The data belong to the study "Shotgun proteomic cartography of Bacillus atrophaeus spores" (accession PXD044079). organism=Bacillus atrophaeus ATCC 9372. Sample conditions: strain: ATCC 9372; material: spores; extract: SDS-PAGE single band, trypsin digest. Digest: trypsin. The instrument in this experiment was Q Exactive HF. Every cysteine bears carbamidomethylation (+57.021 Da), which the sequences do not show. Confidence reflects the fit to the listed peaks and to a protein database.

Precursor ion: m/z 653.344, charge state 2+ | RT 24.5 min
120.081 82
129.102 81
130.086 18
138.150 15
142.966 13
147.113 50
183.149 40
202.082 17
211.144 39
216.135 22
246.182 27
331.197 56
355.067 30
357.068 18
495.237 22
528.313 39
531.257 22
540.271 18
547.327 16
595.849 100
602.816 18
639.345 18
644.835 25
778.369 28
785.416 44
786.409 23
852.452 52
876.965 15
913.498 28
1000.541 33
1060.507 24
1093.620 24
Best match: TGFSKEQPNAVK (confidence 0.99)
Mods: none; Monoisotopic mass: 1304.6725 Da; Explained intensity: 53%; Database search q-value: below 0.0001; Source protein: Glycine betaine ABC transporter glycine betaine-binding lipoprotein (BATR1942_20145, A0ABM5M467); Neutral mass: 1304.673 Da
Assigned peaks:
mz,ion
120.081,imm. F
129.102,y1-H2O
147.113,y1
785.416,y7
528.313,y5
1000.541,y9
913.498,y8
778.369,b7
246.182,y2
644.835,p-NH3 2+
1060.507,b10
216.135,SK internal
495.237,b9 2+
130.086,y1-NH3
602.816,y11 2+
639.345,y6-NH3